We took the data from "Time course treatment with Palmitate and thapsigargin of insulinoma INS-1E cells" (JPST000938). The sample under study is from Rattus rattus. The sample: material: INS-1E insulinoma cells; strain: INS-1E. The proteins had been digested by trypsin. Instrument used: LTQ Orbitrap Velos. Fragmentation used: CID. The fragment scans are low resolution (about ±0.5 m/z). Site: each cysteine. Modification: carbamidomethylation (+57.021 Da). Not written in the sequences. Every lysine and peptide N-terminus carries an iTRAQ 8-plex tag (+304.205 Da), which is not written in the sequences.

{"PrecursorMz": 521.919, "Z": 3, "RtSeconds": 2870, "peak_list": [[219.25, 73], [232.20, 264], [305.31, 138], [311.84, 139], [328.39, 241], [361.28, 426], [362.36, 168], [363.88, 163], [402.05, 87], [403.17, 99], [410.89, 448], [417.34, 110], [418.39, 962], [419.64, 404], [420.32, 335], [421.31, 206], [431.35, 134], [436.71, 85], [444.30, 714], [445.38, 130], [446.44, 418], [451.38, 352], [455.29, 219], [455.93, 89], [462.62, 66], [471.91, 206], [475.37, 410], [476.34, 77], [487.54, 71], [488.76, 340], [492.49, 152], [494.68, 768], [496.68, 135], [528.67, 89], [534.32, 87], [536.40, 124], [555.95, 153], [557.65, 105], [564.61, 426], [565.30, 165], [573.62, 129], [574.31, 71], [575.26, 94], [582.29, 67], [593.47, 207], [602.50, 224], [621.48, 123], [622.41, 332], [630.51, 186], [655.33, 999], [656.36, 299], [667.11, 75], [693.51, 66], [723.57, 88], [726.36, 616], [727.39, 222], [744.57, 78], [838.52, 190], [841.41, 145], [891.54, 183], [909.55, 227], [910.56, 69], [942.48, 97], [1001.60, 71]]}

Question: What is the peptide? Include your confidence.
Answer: LGM[Oxidation]TDAFM[Oxidation]EGR
Est. probability: 99%

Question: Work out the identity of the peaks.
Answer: 232.20 is y2 +GR; 361.28 is y3 +E; 655.33 is y5 +FM[Oxidation]; 328.39 is y5++; 726.36 is y6 +A; 363.88 is y6++; 841.41 is y7 +D; 942.48 is y8 +T; 471.91 is y8++; 418.39 is b1 +L; 475.37 is b2 +G; 622.41 is b3 +M[Oxidation]; 723.57 is b4 +T; 838.52 is b5 +D; 419.64 is b5++; 909.55 is b6 +A; 455.29 is b6++; 602.50 is b8++ +FM[Oxidation]; 667.11 is b9++ +E; 536.40 is y9-H2O++; 410.89 is b5-H2O++; 891.54 is b6-H2O; 446.44 is b6-H2O++; 593.47 is b8-H2O++; 476.34 is b2 isotope; 656.36 is y5 isotope; 727.39 is y6 isotope; 910.56 is b6 isotope

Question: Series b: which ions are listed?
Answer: b1, b2, b3, b4, b5, b6, b8 and b9.